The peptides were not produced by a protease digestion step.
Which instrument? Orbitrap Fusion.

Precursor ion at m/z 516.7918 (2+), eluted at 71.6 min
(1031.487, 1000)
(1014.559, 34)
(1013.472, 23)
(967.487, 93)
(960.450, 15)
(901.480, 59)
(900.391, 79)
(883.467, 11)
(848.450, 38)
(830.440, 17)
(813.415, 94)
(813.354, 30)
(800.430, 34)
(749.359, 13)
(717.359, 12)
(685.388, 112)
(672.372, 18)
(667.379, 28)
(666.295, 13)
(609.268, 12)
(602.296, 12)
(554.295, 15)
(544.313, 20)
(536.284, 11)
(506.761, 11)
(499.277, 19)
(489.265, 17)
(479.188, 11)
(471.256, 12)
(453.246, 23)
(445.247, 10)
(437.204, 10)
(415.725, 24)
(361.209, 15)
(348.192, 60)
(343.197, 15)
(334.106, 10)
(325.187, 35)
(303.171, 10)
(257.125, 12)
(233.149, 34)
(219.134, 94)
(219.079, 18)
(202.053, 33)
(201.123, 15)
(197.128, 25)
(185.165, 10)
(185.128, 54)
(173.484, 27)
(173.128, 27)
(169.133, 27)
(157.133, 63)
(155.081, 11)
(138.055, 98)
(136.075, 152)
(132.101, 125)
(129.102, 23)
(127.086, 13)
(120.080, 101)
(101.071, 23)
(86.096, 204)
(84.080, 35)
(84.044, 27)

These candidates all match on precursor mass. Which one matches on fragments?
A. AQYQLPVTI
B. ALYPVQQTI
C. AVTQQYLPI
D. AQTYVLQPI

Result: B, ALYPVQQTI. b and y ions that find a matching peak: 4 for A, 13 for B, 2 for C and 2 for D.

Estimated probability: 99%
Fragment ions: 86.10 is imm(L/I) | 136.08 is imm(Y) | 132.10 is y1 | 685.39 is y6 | 157.13 is a2 | 348.19 is b3 | 901.48 is b8 | 185.13 is b2 | 848.45 is y7 | 325.19 is int(PVQ) | 800.43 is b7 | 233.15 is y2 | 667.38 is y6-H2O | 84.04 is imm(Q-NH3) | 453.25 is int(PVQQ) | 101.07 is imm(Q) | 544.31 is b5 | 672.37 is b6 | 830.44 is y7-H2O | 489.27 is y4 | 343.20 is y3-H2O | 361.21 is y3 | 554.30 is int(PVQQT) | 471.26 is y4-H2O | 883.47 is b8-H2O | 445.25 is b4